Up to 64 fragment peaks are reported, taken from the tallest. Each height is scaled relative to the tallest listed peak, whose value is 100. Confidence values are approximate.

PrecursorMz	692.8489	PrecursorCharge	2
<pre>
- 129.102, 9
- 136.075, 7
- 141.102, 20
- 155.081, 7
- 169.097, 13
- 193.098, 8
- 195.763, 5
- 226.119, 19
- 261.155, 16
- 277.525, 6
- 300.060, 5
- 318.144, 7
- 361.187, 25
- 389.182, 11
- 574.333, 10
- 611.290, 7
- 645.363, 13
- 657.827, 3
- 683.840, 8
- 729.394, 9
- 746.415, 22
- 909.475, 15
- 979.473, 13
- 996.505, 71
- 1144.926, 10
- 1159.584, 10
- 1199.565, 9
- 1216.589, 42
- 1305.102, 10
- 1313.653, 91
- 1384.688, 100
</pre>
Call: APGYSYTAANKNK (0.99)
Bond coverage: 9 of 12 | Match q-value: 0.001 | Organism: Homo sapiens | Observed mass: 1383.683 Da | Residues whose order the peaks leave open: A9-K11, N12-K13
Fragment ions: 129.102 (y1-H2O), 136.075 (imm(Y)), 141.102 (a2), 155.081 (internal PG), 169.097 (b2), 226.119 (b3), 261.155 (y2), 318.144 (internal PGY), 361.187 (a4), 389.182 (b4), 574.333 (y5), 611.290 (b12-NH3^2), 645.363 (y6), 683.840 (prec-H2O^2), 729.394 (y7-NH3), 746.415 (y7), 909.475 (y8), 979.473 (y9-NH3), 996.505 (y9), 1159.584 (y10), 1199.565 (y11-NH3), 1216.589 (y11), 1313.653 (y12), 1384.688 (prec)

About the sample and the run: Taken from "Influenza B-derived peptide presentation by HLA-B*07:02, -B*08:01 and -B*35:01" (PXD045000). Source organism: Homo sapiens. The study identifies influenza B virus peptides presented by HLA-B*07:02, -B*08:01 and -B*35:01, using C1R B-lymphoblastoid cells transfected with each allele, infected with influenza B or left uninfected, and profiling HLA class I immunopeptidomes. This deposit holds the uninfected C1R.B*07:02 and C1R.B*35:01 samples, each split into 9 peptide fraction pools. Recorded for this sample: strain: C1R.B*35:01; material: B-lymphoblastoid cells; genotype: transfected with HLA-B*35:01; treatment: uninfected; extract: HLA class I peptides immunopurified with W6/32 antibody; fraction: pool 6. Digestion: none; peptides measured without protease treatment. The mass spectrometer used for acquisition was Q Exactive.